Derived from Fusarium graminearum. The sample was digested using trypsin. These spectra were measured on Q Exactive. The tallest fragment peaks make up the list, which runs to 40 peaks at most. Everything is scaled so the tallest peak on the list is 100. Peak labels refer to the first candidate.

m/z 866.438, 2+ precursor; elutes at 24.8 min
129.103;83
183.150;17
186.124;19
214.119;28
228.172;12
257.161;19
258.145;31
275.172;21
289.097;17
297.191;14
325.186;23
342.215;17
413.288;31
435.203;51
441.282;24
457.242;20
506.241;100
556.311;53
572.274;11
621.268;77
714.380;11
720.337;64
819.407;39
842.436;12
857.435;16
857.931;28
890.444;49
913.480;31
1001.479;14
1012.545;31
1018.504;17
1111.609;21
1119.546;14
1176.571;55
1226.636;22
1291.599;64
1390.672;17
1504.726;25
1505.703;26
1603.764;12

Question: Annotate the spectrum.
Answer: [(275.172, "y2+"), (435.203, "y3+"), (506.241, "y4+"), (621.268, "y5+"), (720.337, "y6+"), (819.407, "y7+"), (890.444, "y8+"), (1018.504, "y9+"), (1119.546, "y10+"), (1176.571, "y11+"), (1291.599, "y12+"), (1390.672, "y13+"), (1504.726, "y14+"), (1603.764, "y15+"), (228.172, "b2+"), (342.215, "b3+"), (441.282, "b4+"), (556.311, "b5+"), (714.380, "b7+"), (842.436, "b8+"), (913.480, "b9+"), (457.242, "b9++"), (1012.545, "b10+"), (1111.609, "b11+"), (1226.636, "b12+"), (129.103, "y1-H2O+"), (257.161, "y2-H2O+"), (258.145, "y2-NH3+"), (1001.479, "y9-NH3+"), (325.186, "b3-NH3+"), (413.288, "a4+"), (857.435, "precursor-H2O++"), (857.931, "precursor-NH3++"), (186.124, "int(VN-CO)"), (214.119, "int(VN)"), (289.097, "int(C[Carbamidomethyl]Q)")]

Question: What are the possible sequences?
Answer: KVNVDGTQAVVDAC[Carbamidomethyl]QK
Reliability: almost certain

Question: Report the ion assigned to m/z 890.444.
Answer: At m/z 890.444 the ion is y8+, which denotes the last 8 residues (AVVDACQK), charge 1+.